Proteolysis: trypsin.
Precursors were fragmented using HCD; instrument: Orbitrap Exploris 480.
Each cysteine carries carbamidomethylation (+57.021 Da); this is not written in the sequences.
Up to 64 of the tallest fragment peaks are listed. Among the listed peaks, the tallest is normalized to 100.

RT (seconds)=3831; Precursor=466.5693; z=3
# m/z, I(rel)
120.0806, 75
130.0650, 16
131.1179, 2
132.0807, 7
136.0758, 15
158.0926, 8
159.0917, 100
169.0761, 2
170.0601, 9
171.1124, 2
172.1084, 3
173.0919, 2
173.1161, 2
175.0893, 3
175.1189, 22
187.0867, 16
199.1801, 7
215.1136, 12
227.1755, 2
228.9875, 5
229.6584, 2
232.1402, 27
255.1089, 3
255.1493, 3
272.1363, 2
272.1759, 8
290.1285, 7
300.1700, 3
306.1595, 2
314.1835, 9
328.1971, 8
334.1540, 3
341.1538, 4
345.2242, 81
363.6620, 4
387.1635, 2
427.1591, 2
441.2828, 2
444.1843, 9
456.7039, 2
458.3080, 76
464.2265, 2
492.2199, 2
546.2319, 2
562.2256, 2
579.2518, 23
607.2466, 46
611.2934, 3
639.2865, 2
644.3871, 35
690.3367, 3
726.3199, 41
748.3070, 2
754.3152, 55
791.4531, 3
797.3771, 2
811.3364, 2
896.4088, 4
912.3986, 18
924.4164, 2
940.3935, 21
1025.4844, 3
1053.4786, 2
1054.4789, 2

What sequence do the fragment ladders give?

The precursor ion (m/z 466.5693, charge 3+) has a neutral mass of 1396.686 Da.

The y series is read from the C-terminus and starts from water plus a proton (19.018):
y1 175.1189: +156.1011 = R
y2 232.1402: +57.0213 = G
y3 345.2242: +113.0840 = L/I
y4 458.3080: +113.0838 = L/I
y5 644.3871: +186.0791 = W
y6 791.4531: +147.0660 = F
Taking the last y ion from MH+ leaves 606.24 = a gap that this step does not resolve

b fragments, read from the N-terminus, starting with one proton (1.007):
b2 272.1363: +271.1290 = a gap (could be D + R, in either order)
b3 387.1635: +115.0272 = D
b4 444.1843: +57.0208 = G
b5 607.2466: +163.0623 = Y
b6 754.3152: +147.0686 = F
b7 940.3935: +186.0783 = W
b8 1053.4786: +113.0851 = L/I
Last b ion to whole peptide (MH+, less water): 326.20 = a gap that this step does not resolve

Sequence with mass gaps: [271.1290 Da]DGYFWLLGR. Each L may be isoleucine.

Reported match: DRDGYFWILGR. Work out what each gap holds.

DR accounts for the 271.1290 gap (calc. 271.128).
The whole peptide comes to 1396.689 Da, against 1396.686 measured.

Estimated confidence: 99%
Peak identities:
ion	m/z
y1+	175.12
y2+	232.14
y3+	345.22
y3++	173.12
y4+	458.31
y4++	229.66
y5+	644.39
y6+	791.45
b2+	272.14
b3+	387.16
b4+	444.18
b5+	607.25
b6+	754.32
b7+	940.39
b8+	1053.48
y1-NH3+	158.09
y2-NH3+	215.11
y3-NH3+	328.20
y4-NH3+	441.28
y5-NH3++	314.18
b2-NH3+	255.11
b4-NH3+	427.16
a5+	579.25
a6+	726.32
a7+	912.40
a8+	1025.48
internal LG	171.11
internal IL-CO	199.18
internal IL	227.18
internal WI-CO	272.18
internal WI	300.17
internal FW-CO	306.16
internal FW	334.15
internal RDGY	492.22
imm. F	120.08
imm. Y	136.08
imm. W	159.09
b8+ isotope	1054.48